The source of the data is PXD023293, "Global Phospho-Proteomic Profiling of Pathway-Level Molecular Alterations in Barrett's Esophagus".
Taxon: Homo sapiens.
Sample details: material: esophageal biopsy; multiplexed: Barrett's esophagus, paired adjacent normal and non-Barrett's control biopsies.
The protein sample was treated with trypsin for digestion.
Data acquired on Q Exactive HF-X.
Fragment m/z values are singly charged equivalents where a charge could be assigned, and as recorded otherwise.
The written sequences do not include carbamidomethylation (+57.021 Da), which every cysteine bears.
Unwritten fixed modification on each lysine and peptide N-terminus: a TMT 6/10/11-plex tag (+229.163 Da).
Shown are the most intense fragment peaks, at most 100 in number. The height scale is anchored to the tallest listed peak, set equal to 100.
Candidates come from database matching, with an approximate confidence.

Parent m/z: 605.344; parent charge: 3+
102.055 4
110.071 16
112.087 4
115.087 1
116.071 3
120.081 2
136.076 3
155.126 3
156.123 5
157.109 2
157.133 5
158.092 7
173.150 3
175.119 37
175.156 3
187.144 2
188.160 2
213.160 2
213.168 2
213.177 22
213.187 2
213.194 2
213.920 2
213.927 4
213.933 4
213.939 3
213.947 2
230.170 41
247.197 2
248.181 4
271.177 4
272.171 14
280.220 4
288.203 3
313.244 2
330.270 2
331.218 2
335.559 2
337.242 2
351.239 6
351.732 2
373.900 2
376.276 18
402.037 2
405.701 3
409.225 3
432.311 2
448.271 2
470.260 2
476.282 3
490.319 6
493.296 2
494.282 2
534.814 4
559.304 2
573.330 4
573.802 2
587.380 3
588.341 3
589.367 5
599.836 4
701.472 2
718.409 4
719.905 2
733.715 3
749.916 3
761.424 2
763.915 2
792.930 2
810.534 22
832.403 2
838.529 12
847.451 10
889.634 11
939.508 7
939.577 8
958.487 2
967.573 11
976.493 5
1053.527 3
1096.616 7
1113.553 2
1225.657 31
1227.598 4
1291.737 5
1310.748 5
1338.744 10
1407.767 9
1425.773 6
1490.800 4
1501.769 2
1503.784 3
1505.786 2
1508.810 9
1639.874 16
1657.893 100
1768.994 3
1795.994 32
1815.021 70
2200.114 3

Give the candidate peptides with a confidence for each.
KNHEEEISTLR
Confidence: 0.99
Competing matches: none in contention

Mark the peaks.
E immonium 102.055
H immonium 110.071
R-NH3 immonium 112.087
y_1-H2O+ 157.109
y_1-NH3+ 158.092
y_1+ 175.119
whole tag 230.170
y_2-NH3+ 271.177
y_2+ 288.203
b_2++ 351.239
y_4+ 476.282
y_5+ 589.367
b_2+ 701.472
y_6+ 718.409
b_9++ 763.915
a_3+ 810.534
b_3+ 838.529
y_7+ 847.451
a_4+ 939.577
y_8-H2O+ 958.487
b_4+ 967.573
y_8+ 976.493
b_5+ 1096.616
y_9+ 1113.553
b_6+ 1225.657
y_10+ 1227.598
a_7+ 1310.748
b_7+ 1338.744
b_8-H2O+ 1407.767
b_8+ 1425.773
b_9-H2O+ 1508.810

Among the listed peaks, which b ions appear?
b2, b3, b4, b5, b6, b7, b8 and b9.

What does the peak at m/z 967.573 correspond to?
The signal at m/z 967.573 is annotated b_4+: the first 4 residues (KNHE), charge 1+.

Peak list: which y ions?
y1, y2, y4, y5, y6, y7, y8, y9 and y10.

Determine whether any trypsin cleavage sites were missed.
The number of missed sites is 1: after K1.